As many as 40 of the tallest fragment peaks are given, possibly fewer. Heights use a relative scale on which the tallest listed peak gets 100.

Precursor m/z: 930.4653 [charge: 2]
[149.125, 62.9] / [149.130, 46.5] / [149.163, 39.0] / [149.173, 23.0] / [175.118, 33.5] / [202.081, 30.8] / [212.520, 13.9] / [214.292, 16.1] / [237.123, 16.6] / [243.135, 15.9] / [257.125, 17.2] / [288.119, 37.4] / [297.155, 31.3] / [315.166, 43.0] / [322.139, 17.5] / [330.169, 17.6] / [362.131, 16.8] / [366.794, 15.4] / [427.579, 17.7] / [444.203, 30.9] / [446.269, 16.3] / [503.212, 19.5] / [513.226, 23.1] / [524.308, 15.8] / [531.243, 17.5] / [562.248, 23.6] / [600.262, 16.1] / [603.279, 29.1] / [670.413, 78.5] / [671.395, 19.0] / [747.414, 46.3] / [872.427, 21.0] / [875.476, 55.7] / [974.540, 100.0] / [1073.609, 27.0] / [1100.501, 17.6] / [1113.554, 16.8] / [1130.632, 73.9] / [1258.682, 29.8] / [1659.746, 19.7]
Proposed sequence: TADADQQGVVQGMITGIR
Estimated confidence: very strong
Calculated monoisotopic mass: 1858.9207 Da | Precursor error: -2.5 ppm | Explained intensity: 35% | Cleavages seen: 9 of 17 | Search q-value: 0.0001 | Species: Homo sapiens | Neutral mass: 1858.916 Da | Order not shown by the fragments: T1-D3, A4-Q6, G12-I14, T15-I17
Fragment assignments: 175.118 y1, 288.119 b3, 446.269 y4, 747.414 y7, 875.476 y8, 974.540 y9, 1073.609 y10, 1130.632 y11, 1258.682 y12

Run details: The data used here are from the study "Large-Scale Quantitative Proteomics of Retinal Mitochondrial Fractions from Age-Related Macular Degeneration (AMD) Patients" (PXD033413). Material from Homo sapiens was analysed. Peptides were produced with trypsin as the protease. Which instrument? Orbitrap Fusion Lumos.